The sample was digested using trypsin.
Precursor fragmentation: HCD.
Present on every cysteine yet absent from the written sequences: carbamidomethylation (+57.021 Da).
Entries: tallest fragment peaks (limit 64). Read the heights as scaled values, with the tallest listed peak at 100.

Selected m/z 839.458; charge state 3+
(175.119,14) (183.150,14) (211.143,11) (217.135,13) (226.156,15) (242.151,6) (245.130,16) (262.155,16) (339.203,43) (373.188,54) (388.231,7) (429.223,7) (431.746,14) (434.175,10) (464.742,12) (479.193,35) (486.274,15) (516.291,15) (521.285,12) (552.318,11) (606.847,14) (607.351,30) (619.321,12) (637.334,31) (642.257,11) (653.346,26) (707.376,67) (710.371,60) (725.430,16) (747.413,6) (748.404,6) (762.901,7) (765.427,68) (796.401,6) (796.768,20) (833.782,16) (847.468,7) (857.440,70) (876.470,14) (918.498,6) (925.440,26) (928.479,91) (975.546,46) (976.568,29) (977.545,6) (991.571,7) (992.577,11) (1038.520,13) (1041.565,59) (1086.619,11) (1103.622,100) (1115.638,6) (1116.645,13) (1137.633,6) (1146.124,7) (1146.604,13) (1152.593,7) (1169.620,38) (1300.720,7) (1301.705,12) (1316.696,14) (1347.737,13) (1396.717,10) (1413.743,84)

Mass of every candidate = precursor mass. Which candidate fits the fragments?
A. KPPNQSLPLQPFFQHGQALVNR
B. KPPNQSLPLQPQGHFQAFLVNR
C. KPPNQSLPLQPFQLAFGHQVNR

KPPNQSLPLQPFQLAFGHQVNR (C).

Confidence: secure, 99%
Interpreted peaks: 175.119 [y1], 183.150 [internal-LP-CO], 211.143 [internal-LP], 217.135 [internal-PF-CO], 226.156 [b2], 242.151 [internal-LQ], 245.130 [internal-PF], 339.203 [internal-PLQ], 373.188 [internal-QPF], 388.231 [y3], 429.223 [y7²⁺], 431.746 [b8²⁺], 464.742 [y8²⁺], 486.274 [internal-LQPF], 516.291 [y4], 521.285 [y9²⁺], 552.318 [b10²⁺], 637.334 [internal-PPNQSL], 653.346 [y5], 707.376 [y12²⁺], 710.371 [y6], 747.413 [b7-H2O], 748.404 [b7-NH3], 765.427 [b7], 833.782 [precursor-NH3³⁺], 857.440 [y7], 876.470 [y15²⁺], 928.479 [y8], 1041.565 [y9], 1103.622 [b10], 1152.593 [y10-NH3], 1169.620 [y10], 1316.696 [y11], 1347.737 [b12], 1396.717 [y12-NH3], 1413.743 [y12]